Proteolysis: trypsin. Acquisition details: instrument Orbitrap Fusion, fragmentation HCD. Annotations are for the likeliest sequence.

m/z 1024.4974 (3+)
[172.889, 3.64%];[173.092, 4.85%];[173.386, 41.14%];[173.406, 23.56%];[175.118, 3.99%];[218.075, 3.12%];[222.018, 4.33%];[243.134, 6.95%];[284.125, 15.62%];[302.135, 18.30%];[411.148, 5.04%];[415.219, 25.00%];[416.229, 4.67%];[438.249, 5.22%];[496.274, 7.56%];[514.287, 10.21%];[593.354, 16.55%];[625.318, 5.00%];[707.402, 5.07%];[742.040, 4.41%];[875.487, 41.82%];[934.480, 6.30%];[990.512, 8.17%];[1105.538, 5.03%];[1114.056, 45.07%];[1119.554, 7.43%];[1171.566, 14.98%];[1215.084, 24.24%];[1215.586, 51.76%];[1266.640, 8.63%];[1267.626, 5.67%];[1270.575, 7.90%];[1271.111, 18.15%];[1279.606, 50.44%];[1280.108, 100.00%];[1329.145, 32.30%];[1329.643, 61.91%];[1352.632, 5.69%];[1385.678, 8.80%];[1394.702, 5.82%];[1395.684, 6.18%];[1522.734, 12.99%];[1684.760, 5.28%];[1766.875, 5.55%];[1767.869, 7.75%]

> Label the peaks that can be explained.
1280.108 = y22(2+) 13C, 1329.643 = y23(2+) 13C, 1215.586 = y21(2+) 13C, 1279.606 = y22(2+), 1114.056 = y19(2+), 875.487 = y8, 1329.145 = y23(2+), 415.219 = b4, 1215.084 = y21(2+), 302.135 = b3, 1271.111 = y22-NH3(2+), 593.354 = y5, 284.125 = b3-H2O, 1171.566 = y20(2+), 1522.734 = y13, 514.287 = b5, 1385.678 = y24(2+), 1266.640 = y11, 990.512 = y9, 1767.869 = y15 13C, 496.274 = b5-H2O, 1119.554 = y10, 243.134 = internal EL, 1394.702 = y12, 1766.875 = y15, 438.249 = y8(2+), 707.402 = y6, 1105.538 = y19-NH3(2+), 625.318 = b6-H2O, 173.092 = b2, 175.118 = y1

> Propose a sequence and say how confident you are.
ATELVESDPTYVMLQQFEN[+0.9840]PANPAIHR
Certainty: 99%
Close rivals: none

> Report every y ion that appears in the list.
y1, y5, y6, y8, y9, y10, y11, y12, y13, y15, y19, y20, y21, y22, y23 and y24.

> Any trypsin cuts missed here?
No missed cleavages.

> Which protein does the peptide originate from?
Cysteine synthase (cysK1, A0A0D8FRU4), residues 129 to 155.